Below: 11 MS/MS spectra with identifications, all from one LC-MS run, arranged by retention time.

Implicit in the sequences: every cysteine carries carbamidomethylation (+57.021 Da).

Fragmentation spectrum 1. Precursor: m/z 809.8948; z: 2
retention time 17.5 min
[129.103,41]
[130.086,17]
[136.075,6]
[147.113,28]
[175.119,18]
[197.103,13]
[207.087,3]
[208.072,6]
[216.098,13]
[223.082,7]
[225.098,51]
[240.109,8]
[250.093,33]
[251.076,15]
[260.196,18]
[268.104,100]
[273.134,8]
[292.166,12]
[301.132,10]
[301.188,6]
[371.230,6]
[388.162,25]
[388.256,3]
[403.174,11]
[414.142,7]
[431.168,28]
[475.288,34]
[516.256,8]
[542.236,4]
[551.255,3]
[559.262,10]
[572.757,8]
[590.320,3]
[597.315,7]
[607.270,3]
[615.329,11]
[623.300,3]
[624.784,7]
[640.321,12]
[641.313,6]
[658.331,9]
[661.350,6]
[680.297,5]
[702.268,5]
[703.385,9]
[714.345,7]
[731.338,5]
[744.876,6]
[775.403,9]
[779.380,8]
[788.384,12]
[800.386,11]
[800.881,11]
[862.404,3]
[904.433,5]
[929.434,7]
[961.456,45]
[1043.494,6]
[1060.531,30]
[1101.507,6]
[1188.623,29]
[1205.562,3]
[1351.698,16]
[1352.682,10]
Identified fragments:
268.10	b2
961.46	y9
129.10	y1-H2O
475.29	y4
250.09	b2-H2O
1060.53	y10
1188.62	y11
431.17	b3
147.11	y1
260.20	y2
130.09	y1-NH3
1351.70	y12
216.10	internal SQ
292.17	internal YK
640.32	b5-H2O
403.17	a3
800.88	precursor-H2O++
559.26	b4
301.13	internal HY
775.40	y7
658.33	b5
273.13	internal HY-CO
240.11	a2
572.76	b10++
661.35	y6
136.08	imm(Y)
371.23	y3-NH3
744.88	y13++
641.31	b5-NH3
1043.49	y10-NH3
680.30	b12++
904.43	y8
542.24	b4-NH3
388.26	y3
590.32	y5
607.27	b11-H2O++
Rank 1: [Carbamyl]-SHYKVGENADSQIK - confident
Mass error: +0.2 ppm | Protein's organism: Homo sapiens | Residues the ladder does not order: none

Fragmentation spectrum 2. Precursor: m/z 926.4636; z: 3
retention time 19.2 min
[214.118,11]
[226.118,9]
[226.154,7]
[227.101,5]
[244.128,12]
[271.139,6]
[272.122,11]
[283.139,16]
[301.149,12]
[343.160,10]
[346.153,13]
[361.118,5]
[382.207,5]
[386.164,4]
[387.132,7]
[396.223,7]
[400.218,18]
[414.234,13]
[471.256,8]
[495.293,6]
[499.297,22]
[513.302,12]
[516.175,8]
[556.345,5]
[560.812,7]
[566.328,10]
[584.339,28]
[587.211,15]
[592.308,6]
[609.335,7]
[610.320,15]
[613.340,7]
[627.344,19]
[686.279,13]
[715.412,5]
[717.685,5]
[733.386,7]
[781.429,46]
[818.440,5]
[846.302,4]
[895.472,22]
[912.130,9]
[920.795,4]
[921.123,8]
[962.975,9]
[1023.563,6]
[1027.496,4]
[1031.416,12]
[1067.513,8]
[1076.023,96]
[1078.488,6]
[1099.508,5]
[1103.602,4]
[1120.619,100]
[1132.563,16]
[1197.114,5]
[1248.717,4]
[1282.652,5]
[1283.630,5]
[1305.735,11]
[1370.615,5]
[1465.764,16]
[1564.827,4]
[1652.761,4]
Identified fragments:
1120.62	y10
1076.02	y19++
781.43	y7
895.47	y8
499.30	y4
627.34	b6
400.22	internal VGDK
1132.56	y20++
1465.76	y13
283.14	internal NPA
587.21	internal PECEA
610.32	b6-NH3
414.23	internal GDKL
346.15	internal CGK
686.28	internal PECEAV
301.15	internal GDK
244.13	internal DK
1305.74	y12
214.12	b2
272.12	internal VGD
962.98	y17++
516.18	internal PECE
1067.51	y19-NH3++
921.12	precursor-NH3+++ M+1
560.81	y10++
226.15	internal KP
613.34	y5
609.34	b6-H2O
733.39	y13++
387.13	internal PEC
1023.56	y9
271.14	b3
361.12	internal CEA
818.44	y15++
382.21	internal ANPV
227.10	internal PE
1564.83	y14
1103.60	y10-NH3
1027.50	y18++
920.80	precursor-NH3+++
386.16	b4
1248.72	y11
Rank 1: [Carbamyl]-AVGDKLPECEAVCGKPKNPANPVQR - confident
Mass error: -2.1 ppm | Residues the ladder does not order: A1-V2, C9-E10, P19-A20, P22-R25

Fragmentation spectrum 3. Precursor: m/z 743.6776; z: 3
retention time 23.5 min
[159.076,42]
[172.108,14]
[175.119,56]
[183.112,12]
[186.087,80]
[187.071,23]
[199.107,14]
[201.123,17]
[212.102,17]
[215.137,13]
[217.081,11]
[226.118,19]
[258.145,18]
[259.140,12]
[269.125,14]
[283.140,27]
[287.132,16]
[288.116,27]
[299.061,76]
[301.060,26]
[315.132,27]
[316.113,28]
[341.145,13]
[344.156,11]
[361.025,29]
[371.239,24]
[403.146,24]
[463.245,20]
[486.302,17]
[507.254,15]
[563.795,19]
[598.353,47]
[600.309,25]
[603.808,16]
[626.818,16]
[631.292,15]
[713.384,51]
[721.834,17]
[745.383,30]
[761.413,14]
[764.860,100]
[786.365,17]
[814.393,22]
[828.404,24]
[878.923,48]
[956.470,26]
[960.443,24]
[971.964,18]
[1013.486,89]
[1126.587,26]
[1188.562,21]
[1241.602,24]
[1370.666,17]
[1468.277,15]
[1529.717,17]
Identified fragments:
764.86	y14++
1013.49	y9
186.09	b2
713.38	y5
878.92	y16++
159.08	internal TG
316.11	internal GEE
288.12	internal TGE
1126.59	y10
956.47	y8
600.31	y4
1241.60	y11
828.40	y6
403.15	internal SAED
187.07	internal GE
814.39	y15++
463.25	y3
563.80	y10++
971.96	y18++
258.15	internal VSA
1370.67	y12
287.13	b3
507.25	y9++
269.13	b3-H2O
259.14	a3
344.16	b4
Rank 1: [Carbamyl]-AATGEEVSAEDLGGADLHCRK - confident
Mass error: -0.8 ppm | Protein's organism: Homo sapiens | Residues the ladder does not order: A1-A2, S8-A9, G14-A15, C19-K21

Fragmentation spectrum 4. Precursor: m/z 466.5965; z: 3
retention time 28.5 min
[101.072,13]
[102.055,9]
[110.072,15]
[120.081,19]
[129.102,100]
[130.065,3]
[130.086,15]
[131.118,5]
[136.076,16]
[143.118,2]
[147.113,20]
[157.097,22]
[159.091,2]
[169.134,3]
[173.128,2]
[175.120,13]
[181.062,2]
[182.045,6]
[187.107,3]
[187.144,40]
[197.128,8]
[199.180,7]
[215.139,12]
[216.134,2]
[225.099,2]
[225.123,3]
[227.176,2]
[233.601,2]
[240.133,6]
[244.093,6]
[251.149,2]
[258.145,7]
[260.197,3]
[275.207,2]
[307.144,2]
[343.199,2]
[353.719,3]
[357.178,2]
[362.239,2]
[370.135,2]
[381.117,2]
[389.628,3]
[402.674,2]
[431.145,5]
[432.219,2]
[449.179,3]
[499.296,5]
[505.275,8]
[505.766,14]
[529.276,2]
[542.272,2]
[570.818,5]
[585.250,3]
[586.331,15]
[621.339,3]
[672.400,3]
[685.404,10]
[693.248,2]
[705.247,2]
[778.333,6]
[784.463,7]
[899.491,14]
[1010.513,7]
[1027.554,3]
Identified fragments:
129.10	a1
187.14	internal TL-CO
157.10	b1
147.11	y1
110.07	imm(H)
130.09	y1-NH3
586.33	y5
505.77	y9-NH3++
899.49	b8
101.07	imm(Q)
215.14	internal TL
685.40	y6
197.13	internal TL-H2O
505.28	y9-H2O++
1010.51	y9-NH3
258.15	b2
784.46	y7
240.13	b2-H2O
244.09	internal QD
570.82	y10++
499.30	b4
1027.55	y9
187.11	internal VS
621.34	y11++
362.24	y3
216.13	internal SK
343.20	y6++
275.21	y2
225.10	internal SH
357.18	internal LQD
Rank 1: [Carbamyl]-ITLQDVVSHSKK - confident
Mass error: +0.2 ppm | Protein's organism: Homo sapiens | Residues the ladder does not order: none

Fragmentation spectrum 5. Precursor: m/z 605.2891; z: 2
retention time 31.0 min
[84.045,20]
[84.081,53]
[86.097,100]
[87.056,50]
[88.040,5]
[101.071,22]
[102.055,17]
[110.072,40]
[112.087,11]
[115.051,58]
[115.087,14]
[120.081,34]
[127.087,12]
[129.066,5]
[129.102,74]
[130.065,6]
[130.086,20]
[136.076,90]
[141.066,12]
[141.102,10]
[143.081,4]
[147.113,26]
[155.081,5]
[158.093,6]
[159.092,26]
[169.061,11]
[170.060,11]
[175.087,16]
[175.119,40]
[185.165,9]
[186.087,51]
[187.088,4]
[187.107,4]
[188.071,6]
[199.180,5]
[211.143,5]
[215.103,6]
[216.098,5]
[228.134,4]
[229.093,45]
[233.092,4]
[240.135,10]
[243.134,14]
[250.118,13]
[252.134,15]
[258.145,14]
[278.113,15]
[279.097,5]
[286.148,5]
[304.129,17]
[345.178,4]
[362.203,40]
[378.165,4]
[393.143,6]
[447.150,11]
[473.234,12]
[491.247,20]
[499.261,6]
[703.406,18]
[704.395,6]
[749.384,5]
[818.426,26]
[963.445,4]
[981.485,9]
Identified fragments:
86.10	imm(L/I)
136.08	imm(Y)
129.10	y1-H2O
115.05	b1
84.08	imm(K-NH3)
87.06	a1
229.09	b2
362.20	y3
818.43	y7
147.11	y1
101.07	imm(Q)
84.05	imm(E-H2O)
130.09	y1-NH3
491.25	y4
703.41	y6
102.06	imm(E)
278.11	internal NY
258.15	y2-NH3
243.13	internal LE
250.12	internal NY-CO
473.23	y4-H2O
981.49	y8
393.14	internal NYD
215.10	internal DV
279.10	internal YD
216.10	internal SQ
88.04	imm(D)
187.11	internal DV-CO
345.18	y3-NH3
378.17	internal YDV
Rank 1: [Carbamyl]-ANYDVLESQK - confident
Mass error: -3.0 ppm | Protein's organism: Homo sapiens | Residues the ladder does not order: V5-L6, S8-Q9

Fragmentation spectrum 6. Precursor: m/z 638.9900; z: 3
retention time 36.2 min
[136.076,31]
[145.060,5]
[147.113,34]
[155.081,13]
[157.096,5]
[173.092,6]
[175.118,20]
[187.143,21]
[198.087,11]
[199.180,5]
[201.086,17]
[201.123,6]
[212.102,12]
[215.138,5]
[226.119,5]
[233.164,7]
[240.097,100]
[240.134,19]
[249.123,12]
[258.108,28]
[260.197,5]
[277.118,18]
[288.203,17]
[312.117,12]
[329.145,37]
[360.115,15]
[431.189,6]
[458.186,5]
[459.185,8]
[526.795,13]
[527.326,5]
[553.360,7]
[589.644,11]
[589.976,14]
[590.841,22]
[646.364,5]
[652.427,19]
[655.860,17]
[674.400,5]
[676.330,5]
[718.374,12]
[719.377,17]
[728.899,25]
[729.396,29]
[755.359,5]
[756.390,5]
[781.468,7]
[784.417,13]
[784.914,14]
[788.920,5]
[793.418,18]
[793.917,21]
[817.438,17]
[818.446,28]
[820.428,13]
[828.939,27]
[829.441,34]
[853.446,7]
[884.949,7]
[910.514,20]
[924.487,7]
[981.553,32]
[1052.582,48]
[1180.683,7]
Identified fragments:
1052.58	y9
329.15	internal QAE
147.11	y1
829.44	y14++ M+1
981.55	y8
729.40	y12++ M+1
828.94	y14++
728.90	y12++
590.84	y10++
793.92	y13++ M+1
910.51	y7
652.43	y5
793.42	y13++
784.91	y13-NH3++
820.43	y14-NH3++
526.80	y9++
784.42	y13-H2O++
459.19	b4
781.47	y6
884.95	b15++
553.36	y4
1180.68	y10
431.19	a4
260.20	y2
646.36	y11-H2O++
Rank 1: [Carbamyl]-SQAEFEKAAEEVRHLK - fairly confident
Mass error: -5.9 ppm | Protein's organism: Homo sapiens | Residues the ladder does not order: S1-Q2, F5-E6, R13-H14

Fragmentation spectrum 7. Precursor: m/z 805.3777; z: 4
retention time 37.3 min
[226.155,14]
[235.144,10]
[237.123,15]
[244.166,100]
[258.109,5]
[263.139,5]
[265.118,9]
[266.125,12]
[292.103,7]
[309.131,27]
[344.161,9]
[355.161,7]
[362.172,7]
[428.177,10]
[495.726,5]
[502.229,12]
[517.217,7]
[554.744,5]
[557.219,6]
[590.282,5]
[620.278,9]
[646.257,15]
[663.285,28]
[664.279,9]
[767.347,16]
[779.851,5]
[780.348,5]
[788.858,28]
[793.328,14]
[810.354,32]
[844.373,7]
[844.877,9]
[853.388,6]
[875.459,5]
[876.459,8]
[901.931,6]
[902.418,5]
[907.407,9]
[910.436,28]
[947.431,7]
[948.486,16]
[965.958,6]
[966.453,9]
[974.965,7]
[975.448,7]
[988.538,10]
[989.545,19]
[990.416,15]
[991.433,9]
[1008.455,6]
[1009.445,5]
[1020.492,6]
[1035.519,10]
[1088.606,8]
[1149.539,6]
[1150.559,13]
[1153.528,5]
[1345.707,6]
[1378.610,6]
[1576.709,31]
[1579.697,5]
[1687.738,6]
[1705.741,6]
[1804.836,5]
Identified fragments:
244.17	y2
810.35	b6
663.29	b5
910.44	y15++
309.13	b2
237.12	internal TY-CO
646.26	b5-NH3
793.33	b6-NH3
226.16	y2-H2O
1150.56	y9
502.23	internal PQEF
235.14	y4-H2O++
428.18	internal PTND
907.41	b7
991.43	b8-NH3
966.45	y16-NH3++
344.16	internal PTY-H2O
265.12	internal TY
355.16	internal PQE
292.10	b2-NH3
362.17	internal PTY
517.22	b4-NH3
974.97	y16++
1008.46	b8
901.93	y15-NH3++
965.96	y16-H2O++
557.22	internal PTNDE
590.28	internal PTYVE
263.14	internal YV
258.11	internal QE
495.73	b8-H2O++
Rank 1: [Carbamyl]-HQPQEFPTYVEPTNDEICEAFRKDPK - fairly confident
Mass error: +1.3 ppm | Protein's organism: Homo sapiens | Residues the ladder does not order: H1-Q2, P3-E5, Y9-V10, P12-I17, C18-D24, P25-K26

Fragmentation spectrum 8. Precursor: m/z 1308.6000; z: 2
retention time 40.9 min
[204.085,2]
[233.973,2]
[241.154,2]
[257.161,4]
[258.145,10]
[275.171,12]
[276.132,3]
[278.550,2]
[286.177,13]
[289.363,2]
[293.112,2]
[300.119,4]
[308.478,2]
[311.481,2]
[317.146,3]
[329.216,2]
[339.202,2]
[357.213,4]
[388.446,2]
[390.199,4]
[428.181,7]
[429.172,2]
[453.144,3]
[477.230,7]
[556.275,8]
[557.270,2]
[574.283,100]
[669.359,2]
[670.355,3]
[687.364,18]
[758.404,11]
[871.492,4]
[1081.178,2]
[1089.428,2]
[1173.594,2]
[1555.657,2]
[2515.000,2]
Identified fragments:
574.28	y5
687.36	y6
286.18	b3
275.17	y2
758.40	y7
258.15	y2-NH3
556.28	y5-H2O
477.23	y4
357.21	b4
300.12	internal PSD
871.49	y8
257.16	y2-H2O
390.20	y3
453.14	internal YEC
276.13	internal FQ
339.20	b4-H2O
293.11	internal YE
669.36	y6-H2O
329.22	a4
Rank 1: TALAYECFQDQDNSTLALPSDQK at M+1 - fairly confident
Protein's organism: Homo sapiens | Residues the ladder does not order: T1-L3, Y5-T15, Q22-K23

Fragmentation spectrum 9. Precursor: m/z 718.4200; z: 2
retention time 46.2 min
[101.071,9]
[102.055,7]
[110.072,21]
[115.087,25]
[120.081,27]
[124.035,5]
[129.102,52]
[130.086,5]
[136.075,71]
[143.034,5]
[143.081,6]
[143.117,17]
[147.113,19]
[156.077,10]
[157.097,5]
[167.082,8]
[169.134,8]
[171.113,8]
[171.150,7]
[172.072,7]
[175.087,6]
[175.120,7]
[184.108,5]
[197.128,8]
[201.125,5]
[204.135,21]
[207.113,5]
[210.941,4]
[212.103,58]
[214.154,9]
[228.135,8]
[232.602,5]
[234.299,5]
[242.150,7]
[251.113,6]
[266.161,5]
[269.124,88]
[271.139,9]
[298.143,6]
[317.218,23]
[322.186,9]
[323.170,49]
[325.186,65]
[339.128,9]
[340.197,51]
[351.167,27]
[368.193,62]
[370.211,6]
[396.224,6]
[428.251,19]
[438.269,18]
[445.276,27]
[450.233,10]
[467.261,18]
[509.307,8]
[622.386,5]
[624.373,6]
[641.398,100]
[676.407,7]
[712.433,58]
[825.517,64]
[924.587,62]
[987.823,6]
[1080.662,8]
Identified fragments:
641.40	y6
269.12	internal PNG
325.19	internal PVQ
825.52	y8
924.59	y9
368.19	internal PNGV
712.43	y7
129.10	y1-H2O
445.28	y4
317.22	y3
204.14	y2
147.11	y1
428.25	y4-NH3
438.27	internal PVQL
467.26	internal PNGVV
101.07	imm(Q)
339.13	b3-NH3
271.14	internal NGV
624.37	y6-NH3
396.22	internal APVQ
370.21	internal NGVV
130.09	y1-NH3
Rank 1: [Carbamyl]-TPNGVVLAPVQLGK - confident
Mass error: +4.2 ppm | Protein's organism: Homo sapiens | Residues the ladder does not order: T1-V5, P9-V10

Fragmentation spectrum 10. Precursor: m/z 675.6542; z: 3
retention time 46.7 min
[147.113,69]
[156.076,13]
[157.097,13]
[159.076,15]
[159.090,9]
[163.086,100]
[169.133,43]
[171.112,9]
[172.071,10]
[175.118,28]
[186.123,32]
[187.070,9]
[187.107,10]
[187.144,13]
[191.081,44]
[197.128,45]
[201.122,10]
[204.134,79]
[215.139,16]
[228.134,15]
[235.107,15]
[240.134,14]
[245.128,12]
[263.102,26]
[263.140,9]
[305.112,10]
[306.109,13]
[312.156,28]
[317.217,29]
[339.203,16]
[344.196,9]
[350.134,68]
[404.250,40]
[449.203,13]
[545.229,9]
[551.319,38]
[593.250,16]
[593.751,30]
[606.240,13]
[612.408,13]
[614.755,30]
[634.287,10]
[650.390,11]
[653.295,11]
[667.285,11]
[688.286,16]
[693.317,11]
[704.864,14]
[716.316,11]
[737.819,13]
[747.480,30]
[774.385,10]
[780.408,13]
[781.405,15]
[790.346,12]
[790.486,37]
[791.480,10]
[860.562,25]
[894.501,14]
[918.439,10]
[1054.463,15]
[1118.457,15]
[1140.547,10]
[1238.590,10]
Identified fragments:
163.09	a1
204.13	y2
147.11	y1
191.08	b1
404.25	y4
551.32	y5
186.12	y2-H2O
614.76	b10++
317.22	y3
688.29	b11++
894.50	y8
704.86	y12++
737.82	b12++
606.24	b10-NH3++
306.11	b2
650.39	y6
187.11	y2-NH3
344.20	internal PFV
Rank 1: [Carbamyl]-FDSSHDRNEPFVFSLGK - confident
Mass error: +1.0 ppm | Protein's organism: Homo sapiens | Residues the ladder does not order: S3-H5, D6-E9

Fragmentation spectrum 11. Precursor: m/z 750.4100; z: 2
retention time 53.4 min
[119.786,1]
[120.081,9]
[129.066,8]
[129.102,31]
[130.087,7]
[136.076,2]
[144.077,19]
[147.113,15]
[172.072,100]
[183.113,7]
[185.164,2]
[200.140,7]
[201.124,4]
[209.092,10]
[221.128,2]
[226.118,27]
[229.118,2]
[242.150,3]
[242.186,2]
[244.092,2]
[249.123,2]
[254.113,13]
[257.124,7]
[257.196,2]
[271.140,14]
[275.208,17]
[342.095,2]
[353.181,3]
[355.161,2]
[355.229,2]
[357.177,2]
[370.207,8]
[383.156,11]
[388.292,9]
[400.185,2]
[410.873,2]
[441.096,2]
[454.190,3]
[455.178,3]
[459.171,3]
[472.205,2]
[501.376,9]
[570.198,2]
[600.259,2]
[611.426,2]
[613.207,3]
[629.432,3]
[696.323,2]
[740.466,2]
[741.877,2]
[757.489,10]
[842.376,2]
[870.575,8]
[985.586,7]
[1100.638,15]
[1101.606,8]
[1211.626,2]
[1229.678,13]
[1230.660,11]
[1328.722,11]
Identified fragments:
172.07	b1
129.10	y1-H2O
144.08	a1
275.21	y2
147.11	y1
1100.64	y9
271.14	b2
254.11	b2-NH3
1229.68	y10
383.16	b3-NH3
1328.72	y11
757.49	y6
388.29	y3
501.38	y4
370.21	internal IQQ
870.58	y7
985.59	y8
257.12	internal QQ
130.09	y1-NH3
201.12	internal VE-CO
629.43	y5
613.21	b5-NH3
459.17	internal VEDD
242.15	internal IQ
740.47	y6-NH3
229.12	internal VE
472.21	internal DDIQ
242.19	internal LK
257.20	y2-H2O
357.18	internal DIQ
400.19	b3
Rank 1: [Carbamyl]-QVEDDIQQLLKK - confident
Mass error: +4.2 ppm | Protein's organism: Homo sapiens | Residues the ladder does not order: none

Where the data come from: The material is from Homo sapiens. Digest: trypsin. Fragmentation was done with HCD.